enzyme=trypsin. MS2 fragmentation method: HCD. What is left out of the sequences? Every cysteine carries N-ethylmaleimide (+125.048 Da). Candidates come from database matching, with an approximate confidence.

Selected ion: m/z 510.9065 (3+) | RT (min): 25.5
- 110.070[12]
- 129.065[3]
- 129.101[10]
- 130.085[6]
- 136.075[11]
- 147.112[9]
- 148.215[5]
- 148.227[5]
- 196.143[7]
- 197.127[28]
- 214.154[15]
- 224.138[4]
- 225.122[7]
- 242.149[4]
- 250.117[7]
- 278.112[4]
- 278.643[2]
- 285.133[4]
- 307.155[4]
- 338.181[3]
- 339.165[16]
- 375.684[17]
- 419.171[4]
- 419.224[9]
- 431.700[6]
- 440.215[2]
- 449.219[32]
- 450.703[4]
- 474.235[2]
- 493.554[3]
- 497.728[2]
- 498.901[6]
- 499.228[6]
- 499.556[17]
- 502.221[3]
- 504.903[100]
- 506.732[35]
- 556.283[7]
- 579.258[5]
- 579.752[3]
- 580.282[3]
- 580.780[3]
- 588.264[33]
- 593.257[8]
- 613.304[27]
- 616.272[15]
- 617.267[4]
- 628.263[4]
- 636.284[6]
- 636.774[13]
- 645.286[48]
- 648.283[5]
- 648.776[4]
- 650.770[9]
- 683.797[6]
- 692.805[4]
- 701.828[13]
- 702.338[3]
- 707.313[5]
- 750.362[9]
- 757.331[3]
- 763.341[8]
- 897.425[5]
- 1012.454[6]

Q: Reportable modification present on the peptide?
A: Modifications to report: none.

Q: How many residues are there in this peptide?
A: Residue count: 14.

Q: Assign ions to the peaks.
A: 147.112 = y1 | 419.224 = y5 | 556.283 = y6 | 278.643 = y6²⁺ | 613.304 = y7 | 307.155 = y7²⁺ | 750.362 = y8 | 375.684 = y8²⁺ | 897.425 = y9 | 449.219 = y9²⁺ | 1012.454 = y10 | 506.732 = y10²⁺ | 588.264 = y11²⁺ | 645.286 = y12²⁺ | 701.828 = y13²⁺ | 242.149 = b2 | 692.805 = b13²⁺ | 129.101 = y1-H2O | 130.085 = y1-NH3 | 440.215 = y9-H2O²⁺ | 497.728 = y10-H2O²⁺ | 579.258 = y11-H2O²⁺ | 579.752 = y11-NH3²⁺ | 636.284 = y12-H2O²⁺ | 636.774 = y12-NH3²⁺ | 224.138 = b2-H2O | 225.122 = b2-NH3 | 338.181 = b3-H2O | 339.165 = b3-NH3 | 616.272 = b5-H2O | 763.341 = b6-H2O | 450.703 = b7-H2O²⁺ | 648.283 = b12-H2O²⁺ | 648.776 = b12-NH3²⁺ | 683.797 = b13-H2O²⁺ | 214.154 = a2 | 504.903 = p-H2O³⁺ | 129.065 = internal GA | 250.117 = internal NY-CO | 278.112 = internal NY | 285.133 = internal FH | 110.070 = imm. H | 136.075 = imm. Y

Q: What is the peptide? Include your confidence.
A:
* QLNYDFHGHGSGAK: near certain

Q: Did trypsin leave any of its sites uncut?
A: No missed sites.

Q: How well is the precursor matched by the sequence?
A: Compared with the calculated m/z (510.9077), the error amounts to -2.3 ppm.

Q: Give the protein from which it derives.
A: SART-1 protein (FGENESH: predicted gene_16.133, A0A0K3CVB0, Rhodotorula toruloides), residues 698 to 711 (not unique: other genes encoding it, 2).

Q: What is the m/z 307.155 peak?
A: That peak, m/z 307.155, is y7²⁺: the last 7 residues (GHGSGAK), charge 2+.